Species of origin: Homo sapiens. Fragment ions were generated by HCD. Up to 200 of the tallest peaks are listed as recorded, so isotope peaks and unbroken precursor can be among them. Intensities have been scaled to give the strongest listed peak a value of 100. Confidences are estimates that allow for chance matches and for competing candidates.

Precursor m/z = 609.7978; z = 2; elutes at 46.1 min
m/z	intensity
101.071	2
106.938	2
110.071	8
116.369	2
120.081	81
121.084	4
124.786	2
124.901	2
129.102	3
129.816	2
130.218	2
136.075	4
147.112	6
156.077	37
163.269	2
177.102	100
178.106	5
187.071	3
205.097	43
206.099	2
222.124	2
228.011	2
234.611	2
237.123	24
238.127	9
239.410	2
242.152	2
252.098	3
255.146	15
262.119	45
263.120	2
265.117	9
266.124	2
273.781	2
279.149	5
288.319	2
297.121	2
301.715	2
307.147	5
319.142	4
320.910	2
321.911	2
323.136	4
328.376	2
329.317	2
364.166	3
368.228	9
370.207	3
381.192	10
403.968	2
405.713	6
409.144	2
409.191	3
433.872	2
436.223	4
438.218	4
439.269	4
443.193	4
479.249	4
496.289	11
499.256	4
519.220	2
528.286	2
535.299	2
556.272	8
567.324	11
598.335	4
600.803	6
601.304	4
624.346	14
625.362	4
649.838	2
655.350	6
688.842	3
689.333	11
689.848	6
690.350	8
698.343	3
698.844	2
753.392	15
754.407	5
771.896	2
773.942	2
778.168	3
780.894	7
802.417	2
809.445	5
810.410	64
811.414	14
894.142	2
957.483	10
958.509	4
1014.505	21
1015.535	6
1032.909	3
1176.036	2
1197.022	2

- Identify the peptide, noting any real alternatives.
  GFGFGQ(deam)GAGALVH [0.99]

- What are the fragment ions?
  - 177.102: a2
- 120.081: immonium F
- 810.410: y9
- 262.119: b3
- 205.097: b2
- 156.077: y1
- 1014.505: y11
- 255.146: y2
- 753.392: y8
- 624.346: y7
- 811.414: y9 isotope
- 567.324: y6
- 496.289: y5
- 381.192: a4
- 957.483: y10
- 368.228: y3
- 110.071: immonium H
- 600.803: p-H2O++
- 405.713: y9++
- 178.106: a2 isotope
- 601.304: p-H2O++ isotope
- 121.084: immonium F isotope
- 479.249: y10++
- 439.269: y4
- 409.191: b4
- 187.071: internal-GQ(deam)
- 206.099: b2 isotope
- 242.152: internal-GAL
- 263.120: b3 isotope

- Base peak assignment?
  What appears at m/z 177.102 is a2, namely the first 2 residues (GF), charge 1+, minus CO.